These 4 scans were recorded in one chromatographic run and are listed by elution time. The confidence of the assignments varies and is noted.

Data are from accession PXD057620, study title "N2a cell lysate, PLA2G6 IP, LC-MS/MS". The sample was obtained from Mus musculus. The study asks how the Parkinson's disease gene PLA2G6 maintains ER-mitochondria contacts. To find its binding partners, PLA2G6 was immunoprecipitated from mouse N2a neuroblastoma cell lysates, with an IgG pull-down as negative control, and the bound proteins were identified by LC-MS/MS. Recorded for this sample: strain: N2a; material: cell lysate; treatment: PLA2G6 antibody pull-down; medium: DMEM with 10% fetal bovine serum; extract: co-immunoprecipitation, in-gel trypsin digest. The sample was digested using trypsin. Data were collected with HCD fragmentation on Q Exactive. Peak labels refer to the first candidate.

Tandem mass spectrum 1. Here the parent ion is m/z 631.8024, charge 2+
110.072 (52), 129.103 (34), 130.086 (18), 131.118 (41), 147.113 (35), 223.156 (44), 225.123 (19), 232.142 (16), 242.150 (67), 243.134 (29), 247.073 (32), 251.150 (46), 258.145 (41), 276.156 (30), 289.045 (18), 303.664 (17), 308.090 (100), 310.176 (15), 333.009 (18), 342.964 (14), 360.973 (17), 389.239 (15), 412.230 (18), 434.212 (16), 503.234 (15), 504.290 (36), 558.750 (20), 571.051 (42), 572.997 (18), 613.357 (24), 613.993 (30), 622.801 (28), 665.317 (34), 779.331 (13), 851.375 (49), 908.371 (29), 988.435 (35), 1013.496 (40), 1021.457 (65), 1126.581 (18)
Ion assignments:
* 147.113 = y1
* 412.230 = y3
* 779.331 = y6
* 908.371 = y7
* 1021.457 = y8
* 242.150 = b2
* 851.375 = b7
* 988.435 = b8
* 558.750 = b9^2+
* 129.103 = y1-18
* 130.086 = y1-17
* 258.145 = y2-17
* 225.123 = b2-17
* 622.801 = precursor-18^2+
* 110.072 = H immonium
Leading candidate: LQLEETDHQK with a sodium ion in place of a proton (+21.982 Da) (unlocalised)
Posterior probability: 90%
Runners-up: -
Organism: Mus musculus
Precursor neutral mass: 1261.590 Da

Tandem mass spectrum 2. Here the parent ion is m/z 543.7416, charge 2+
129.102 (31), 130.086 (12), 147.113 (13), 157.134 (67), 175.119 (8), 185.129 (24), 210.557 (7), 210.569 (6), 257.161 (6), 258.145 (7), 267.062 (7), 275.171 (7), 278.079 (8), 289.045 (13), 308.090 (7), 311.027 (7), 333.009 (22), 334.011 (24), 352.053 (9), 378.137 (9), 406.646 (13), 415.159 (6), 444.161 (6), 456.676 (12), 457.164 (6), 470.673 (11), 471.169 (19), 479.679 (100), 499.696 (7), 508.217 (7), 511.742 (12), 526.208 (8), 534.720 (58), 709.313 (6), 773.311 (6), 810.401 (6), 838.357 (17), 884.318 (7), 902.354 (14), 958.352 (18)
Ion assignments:
* 147.113 = y1
* 275.171 = y2
* 773.311 = y6
* 902.354 = y7
* 508.217 = y8^2+
* 185.129 = b2
* 129.102 = y1-18
* 130.086 = y1-17
* 257.161 = y2-18
* 258.145 = y2-17
* 709.313 = y6-64
* 838.357 = y7-64
* 157.134 = a2
* 511.742 = precursor-64^2+
Leading candidate: ALEEAM(+15.99)EQK plus a sodium ion in place of a proton (+21.982 Da), site not determined
Posterior probability: 90%
Runners-up: -
Organism: Mus musculus
Precursor neutral mass: 1085.469 Da

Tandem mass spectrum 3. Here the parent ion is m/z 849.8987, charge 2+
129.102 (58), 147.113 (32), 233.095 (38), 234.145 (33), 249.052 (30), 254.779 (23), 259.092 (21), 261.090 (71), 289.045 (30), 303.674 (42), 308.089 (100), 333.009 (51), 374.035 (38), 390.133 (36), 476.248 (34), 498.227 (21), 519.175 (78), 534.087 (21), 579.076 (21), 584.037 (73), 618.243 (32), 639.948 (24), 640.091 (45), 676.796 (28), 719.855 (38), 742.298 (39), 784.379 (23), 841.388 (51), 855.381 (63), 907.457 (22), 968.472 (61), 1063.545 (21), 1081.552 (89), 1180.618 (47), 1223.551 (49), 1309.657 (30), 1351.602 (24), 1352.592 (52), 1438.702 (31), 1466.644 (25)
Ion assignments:
* 147.113 = y1
* 234.145 = y2
* 476.248 = y4
* 742.298 = y6
* 855.381 = y7
* 968.472 = y8
* 1081.552 = y9
* 1180.618 = y10
* 1309.657 = y11
* 1438.702 = y12
* 719.855 = y12^2+
* 784.379 = y13^2+
* 261.090 = b2
* 390.133 = b3
* 519.175 = b4
* 618.243 = b5
* 1223.551 = b10
* 1351.602 = b11
* 129.102 = y1-18
* 1063.545 = y9-18
* 233.095 = a2
* 841.388 = precursor-17^2+
* 259.092 = internal EE
Leading candidate: MEEEVLLLEDQNSK and a sodium ion in place of a proton (+21.982 Da), position not fixed by the fragments
Posterior probability: 90%
Runners-up: -
Organism: Mus musculus
Precursor neutral mass: 1697.783 Da

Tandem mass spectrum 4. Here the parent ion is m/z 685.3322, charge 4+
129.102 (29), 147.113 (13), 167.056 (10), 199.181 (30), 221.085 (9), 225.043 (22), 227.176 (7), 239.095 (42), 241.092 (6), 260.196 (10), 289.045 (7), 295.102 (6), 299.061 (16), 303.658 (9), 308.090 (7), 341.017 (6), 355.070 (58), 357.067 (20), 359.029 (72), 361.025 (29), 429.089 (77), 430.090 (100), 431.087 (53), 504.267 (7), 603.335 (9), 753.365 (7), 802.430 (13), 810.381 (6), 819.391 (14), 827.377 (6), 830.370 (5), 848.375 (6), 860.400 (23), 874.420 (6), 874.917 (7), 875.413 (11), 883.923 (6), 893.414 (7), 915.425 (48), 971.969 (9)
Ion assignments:
* 147.113 = y1
* 260.196 = y2
* 504.267 = y4
* 603.335 = y5
* 802.430 = y7
* 819.391 = y14^2+
* 860.400 = b8
* 848.375 = b15^2+
* 129.102 = y1-18
* 810.381 = y14-18^2+
* 874.420 = y15-18^2+
* 874.917 = y15-18^2+ iso1
* 875.413 = y15-18^2+ iso2
Leading candidate: KLDGETTDLQDQIAELQAQVDELK plus a calcium ion in place of two protons (+37.947 Da), site not determined
Posterior probability: 40%
Runners-up: -
Precursor neutral mass: 2737.300 Da